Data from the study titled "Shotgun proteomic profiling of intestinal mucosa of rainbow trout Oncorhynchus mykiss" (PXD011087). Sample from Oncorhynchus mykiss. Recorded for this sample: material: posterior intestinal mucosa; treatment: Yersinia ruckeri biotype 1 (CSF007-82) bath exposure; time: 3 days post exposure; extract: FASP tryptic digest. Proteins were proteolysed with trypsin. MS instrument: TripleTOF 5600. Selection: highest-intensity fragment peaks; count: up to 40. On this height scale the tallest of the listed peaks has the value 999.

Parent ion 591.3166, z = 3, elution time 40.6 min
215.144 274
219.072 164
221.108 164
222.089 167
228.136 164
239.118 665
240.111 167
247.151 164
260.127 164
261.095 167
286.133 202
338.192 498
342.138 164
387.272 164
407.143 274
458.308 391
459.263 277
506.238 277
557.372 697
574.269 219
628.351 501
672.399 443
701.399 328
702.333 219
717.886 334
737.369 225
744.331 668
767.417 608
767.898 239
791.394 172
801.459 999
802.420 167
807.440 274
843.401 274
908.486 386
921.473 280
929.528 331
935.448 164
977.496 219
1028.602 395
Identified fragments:
387.272: y3 +VIR
458.308: y4 +A
557.372: y5 +V
672.399: y6 +D
801.459: y7 +E
929.528: y8 +K
1028.602: y9 +V
717.886: y12^2 +NYE
767.417: y13^2 +V
239.118: b2 +TH
744.331: b6
843.401: b7 +V
Candidate: THVNYEVKEDVAVIR, probability 0.99
Chemical formula: C78H126N22O25
Cleavages seen: 9 of 14
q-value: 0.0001
Observed mass: 1770.928 Da
Stretches of unproven order: T1-H2, N4-E6, V13-R15